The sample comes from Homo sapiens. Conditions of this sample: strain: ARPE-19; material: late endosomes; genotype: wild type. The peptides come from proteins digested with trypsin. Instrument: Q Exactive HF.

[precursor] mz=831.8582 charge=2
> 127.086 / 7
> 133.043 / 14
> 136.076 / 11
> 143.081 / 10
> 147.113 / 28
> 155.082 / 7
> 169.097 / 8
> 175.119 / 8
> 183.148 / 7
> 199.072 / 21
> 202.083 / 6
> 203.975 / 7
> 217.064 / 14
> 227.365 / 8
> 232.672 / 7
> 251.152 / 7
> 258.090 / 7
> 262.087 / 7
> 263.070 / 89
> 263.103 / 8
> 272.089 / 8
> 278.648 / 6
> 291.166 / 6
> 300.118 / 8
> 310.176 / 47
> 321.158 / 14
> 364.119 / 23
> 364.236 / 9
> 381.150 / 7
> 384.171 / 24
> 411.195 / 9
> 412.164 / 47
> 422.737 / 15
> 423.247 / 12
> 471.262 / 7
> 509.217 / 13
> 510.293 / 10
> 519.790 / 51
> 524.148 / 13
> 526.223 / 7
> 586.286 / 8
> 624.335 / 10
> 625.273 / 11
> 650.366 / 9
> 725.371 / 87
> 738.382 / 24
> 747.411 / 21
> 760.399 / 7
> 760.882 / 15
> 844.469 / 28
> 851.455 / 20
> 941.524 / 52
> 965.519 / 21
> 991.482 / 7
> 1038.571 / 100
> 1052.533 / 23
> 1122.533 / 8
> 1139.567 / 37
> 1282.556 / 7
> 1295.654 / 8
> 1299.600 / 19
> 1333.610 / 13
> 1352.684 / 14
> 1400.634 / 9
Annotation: 147.113 -> y1 +K, 310.176 -> y2 +Y, 510.293 -> y4 +SI, 624.335 -> y5 +N, 738.382 -> y6 +N, 851.455 -> y7 +L, 1052.533 -> y9 +SN, 1139.567 -> y10 +S, 1299.600 -> y11 +C[Carbamidomethyl], 1400.634 -> y12 +T, 263.070 -> b2 +M[Oxidation]D, 364.119 -> b3 +T, 524.148 -> b4 +C[Carbamidomethyl], 1122.533 -> y10-NH3, 199.072 -> b2-CH4SO, 300.118 -> b3-CH4SO, 133.043 -> imm C(cam), 136.076 -> imm Y
Peptide matches:
1. M[Oxidation]DTC[Carbamidomethyl]SSNLNNSIYK (confidence 99%)
Monoisotopic mass: 1661.7025 Da | Precursor error: -0.4 ppm | Share of listed intensity explained: 35% | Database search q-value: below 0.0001 | Source protein: Proteinase-activated receptor 1 (F2R, P25116) | Protein's organism: Homo sapiens | Residues whose order the peaks leave open: M1-D2, S6-N7, S11-I12